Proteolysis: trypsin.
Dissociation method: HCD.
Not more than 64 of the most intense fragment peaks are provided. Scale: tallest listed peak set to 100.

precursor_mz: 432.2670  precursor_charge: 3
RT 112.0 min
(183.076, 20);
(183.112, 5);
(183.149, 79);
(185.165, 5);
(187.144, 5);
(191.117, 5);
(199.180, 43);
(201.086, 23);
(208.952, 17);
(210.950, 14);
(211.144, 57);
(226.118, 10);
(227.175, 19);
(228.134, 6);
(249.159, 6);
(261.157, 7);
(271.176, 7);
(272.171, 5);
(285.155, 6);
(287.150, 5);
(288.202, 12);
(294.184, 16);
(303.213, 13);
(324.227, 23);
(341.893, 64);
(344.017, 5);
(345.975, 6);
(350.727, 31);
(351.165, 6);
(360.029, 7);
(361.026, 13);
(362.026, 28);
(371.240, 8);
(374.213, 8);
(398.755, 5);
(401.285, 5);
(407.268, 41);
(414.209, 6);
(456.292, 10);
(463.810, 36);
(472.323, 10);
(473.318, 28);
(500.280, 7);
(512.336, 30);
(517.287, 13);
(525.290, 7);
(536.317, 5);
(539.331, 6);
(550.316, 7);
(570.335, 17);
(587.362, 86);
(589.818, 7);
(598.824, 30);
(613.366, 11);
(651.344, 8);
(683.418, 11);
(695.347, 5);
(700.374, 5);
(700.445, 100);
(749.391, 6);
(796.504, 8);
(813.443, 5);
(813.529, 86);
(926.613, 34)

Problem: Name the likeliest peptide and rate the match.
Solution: EAAPLLLNGLKR
Confidence: 0.99

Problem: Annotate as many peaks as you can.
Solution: 303.213 [y2], 473.318 [y4], 587.362 [y5], 294.184 [y5^2], 700.445 [y6], 350.727 [y6^2], 813.529 [y7], 407.268 [y7^2], 926.613 [y8], 463.810 [y8^2], 512.336 [y9^2], 341.893 [y9^3], 201.086 [b2], 456.292 [y4-17], 570.335 [y5-17], 683.418 [y6-17], 796.504 [y7-17], 398.755 [y7-17^2], 183.076 [b2-18], 351.165 [b4-18], 183.149 [PL-28 internal], 199.180 [LL-28 internal], 211.144 [PL internal], 227.175 [LL internal], 228.134 [LN internal], 285.155 [LNG internal], 324.227 [PLL internal]